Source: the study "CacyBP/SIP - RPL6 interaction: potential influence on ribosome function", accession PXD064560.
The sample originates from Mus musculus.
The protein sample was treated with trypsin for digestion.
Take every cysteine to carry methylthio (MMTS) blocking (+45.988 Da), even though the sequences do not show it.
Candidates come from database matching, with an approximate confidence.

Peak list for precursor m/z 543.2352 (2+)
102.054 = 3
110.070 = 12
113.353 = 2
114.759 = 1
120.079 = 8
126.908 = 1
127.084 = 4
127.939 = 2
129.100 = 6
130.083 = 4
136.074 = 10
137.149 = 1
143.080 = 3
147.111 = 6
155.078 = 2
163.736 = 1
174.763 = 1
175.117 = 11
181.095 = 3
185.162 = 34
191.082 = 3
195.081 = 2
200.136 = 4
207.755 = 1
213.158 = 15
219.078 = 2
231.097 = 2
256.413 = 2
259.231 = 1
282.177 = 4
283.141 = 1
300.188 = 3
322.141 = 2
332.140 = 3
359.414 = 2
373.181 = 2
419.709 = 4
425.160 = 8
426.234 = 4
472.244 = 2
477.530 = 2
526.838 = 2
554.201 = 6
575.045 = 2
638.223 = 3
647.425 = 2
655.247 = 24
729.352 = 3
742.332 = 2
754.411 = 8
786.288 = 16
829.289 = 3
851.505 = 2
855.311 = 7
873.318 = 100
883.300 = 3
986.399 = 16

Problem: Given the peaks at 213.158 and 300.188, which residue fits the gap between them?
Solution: The step is 87.030; serine (S) has residue mass 87.032 and matches it.

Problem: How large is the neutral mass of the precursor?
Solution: The m/z less the proton mass (1.00728), all multiplied by 2, is 1084.456 Da.

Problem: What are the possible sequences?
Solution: VLSMTETCR (99%)

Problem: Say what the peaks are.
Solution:
- 873.318: y(7)
- 185.162: a(2)
- 655.247: y(5)
- 786.288: y(6)
- 986.399: y(8)
- 213.158: b(2)
- 175.117: y(1)
- 425.160: y(3)
- 855.311: y(7)-H2O
- 554.201: y(4)
- 282.177: b(3)-H2O
- 300.188: b(3)
- 102.054: imm E
- 638.223: y(5)-NH3
- 191.082: int SM-CO
- 332.140: int TET
- 219.078: int SM
- 231.097: int TE

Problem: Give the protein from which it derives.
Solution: 26S proteasome non-ATPase regulatory subunit 1 (Psmd1, Q3TXS7), residues 891 to 899; the same sequence is also encoded elsewhere (other genes: 1).

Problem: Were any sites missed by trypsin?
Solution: Zero.

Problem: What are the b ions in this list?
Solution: b2 and b3.

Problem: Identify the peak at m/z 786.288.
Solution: The peak at m/z 786.288 belongs to y(6), i.e. the last 6 residues (MTETCR), charge 1+.